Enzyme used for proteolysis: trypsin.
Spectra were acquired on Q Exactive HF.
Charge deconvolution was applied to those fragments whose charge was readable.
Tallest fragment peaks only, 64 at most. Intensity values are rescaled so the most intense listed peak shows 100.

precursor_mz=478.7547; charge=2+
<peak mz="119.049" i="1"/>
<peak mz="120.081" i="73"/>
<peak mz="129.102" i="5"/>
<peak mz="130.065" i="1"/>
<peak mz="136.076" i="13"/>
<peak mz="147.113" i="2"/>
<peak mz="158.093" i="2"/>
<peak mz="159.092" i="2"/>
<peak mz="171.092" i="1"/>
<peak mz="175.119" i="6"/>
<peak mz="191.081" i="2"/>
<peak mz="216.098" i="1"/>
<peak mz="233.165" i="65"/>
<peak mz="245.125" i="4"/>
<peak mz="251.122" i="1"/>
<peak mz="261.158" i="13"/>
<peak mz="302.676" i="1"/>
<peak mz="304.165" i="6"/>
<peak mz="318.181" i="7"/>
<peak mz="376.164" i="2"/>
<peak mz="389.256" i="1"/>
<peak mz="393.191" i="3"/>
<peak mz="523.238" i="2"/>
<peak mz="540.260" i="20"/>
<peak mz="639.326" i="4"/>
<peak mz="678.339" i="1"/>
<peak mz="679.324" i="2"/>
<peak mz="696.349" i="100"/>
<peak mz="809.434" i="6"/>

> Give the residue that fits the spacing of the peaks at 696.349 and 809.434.
The spacing comes out at 113.085. That corresponds to leucine or isoleucine (L/I), residue mass 113.084.

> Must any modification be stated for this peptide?
None.

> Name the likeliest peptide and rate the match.
* FIGVFMSR (confidence 0.99)

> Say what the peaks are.
175.119 = y1; 393.191 = y3; 540.260 = y4; 639.326 = y5; 696.349 = y6; 809.434 = y7; 261.158 = b2; 318.181 = b3; 158.093 = y1-NH3; 245.125 = y2-NH3; 376.164 = y3-NH3; 523.238 = y4-NH3; 678.339 = y6-H2O; 679.324 = y6-NH3; 233.165 = a2; 304.165 = int(GVF); 120.081 = F immonium

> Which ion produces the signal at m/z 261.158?
m/z 261.158 represents b2, namely the first 2 residues (FI), charge 1+.